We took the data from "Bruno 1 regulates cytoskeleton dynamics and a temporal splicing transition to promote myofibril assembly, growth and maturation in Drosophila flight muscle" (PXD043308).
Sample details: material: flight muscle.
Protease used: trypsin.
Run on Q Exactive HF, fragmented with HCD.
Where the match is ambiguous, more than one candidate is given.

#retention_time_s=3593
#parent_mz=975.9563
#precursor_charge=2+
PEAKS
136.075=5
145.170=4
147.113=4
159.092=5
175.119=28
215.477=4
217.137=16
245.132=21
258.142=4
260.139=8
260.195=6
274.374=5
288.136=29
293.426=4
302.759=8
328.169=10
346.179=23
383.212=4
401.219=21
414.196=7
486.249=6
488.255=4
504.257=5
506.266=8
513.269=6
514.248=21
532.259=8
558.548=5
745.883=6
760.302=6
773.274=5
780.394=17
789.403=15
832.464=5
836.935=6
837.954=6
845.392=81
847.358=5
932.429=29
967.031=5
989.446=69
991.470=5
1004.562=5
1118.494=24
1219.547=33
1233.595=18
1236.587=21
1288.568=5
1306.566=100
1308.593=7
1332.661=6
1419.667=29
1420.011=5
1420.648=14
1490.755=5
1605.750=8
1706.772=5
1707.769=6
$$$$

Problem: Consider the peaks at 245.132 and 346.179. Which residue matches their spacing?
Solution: It works out to 101.047, which fits threonine (T) (residue mass 101.048).

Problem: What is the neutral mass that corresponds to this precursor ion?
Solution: It is 1949.898 Da, since (m/z − 1.00728) × 2 gives that value.

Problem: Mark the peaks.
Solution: 159.092 -> W immonium, 175.119 -> y1, 217.137 -> a2, 245.132 -> b2, 260.139 -> int. TW-CO, 288.136 -> int. TW, 328.169 -> b3-H2O, 346.179 -> b3, 383.212 -> int. ITW-H2O, 401.219 -> int. ITW, 488.255 -> int. TWLS, 513.269 -> y4-H2O, 514.248 -> b4-H2O, 532.259 -> b4, 845.392 -> y7, 932.429 -> y8, 989.446 -> y9, 1118.494 -> y10, 1219.547 -> y11, 1288.568 -> y12-H2O, 1306.566 -> y12, 1419.667 -> y13, 1420.648 -> b13, 1605.750 -> y14, 1706.772 -> y15, 1707.769 -> y15 isotope

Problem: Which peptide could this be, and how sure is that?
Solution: MITWLSTEGSPGC(cam)QIDR
Confidence: 99%

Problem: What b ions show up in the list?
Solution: b2, b3, b4 and b13.

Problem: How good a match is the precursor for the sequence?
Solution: The deviation from the calculated m/z of 975.9560 is +0.3 ppm.

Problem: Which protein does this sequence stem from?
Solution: acylphosphatase (BcDNA:RH62365, Q9VMR9), residues 64 to 80.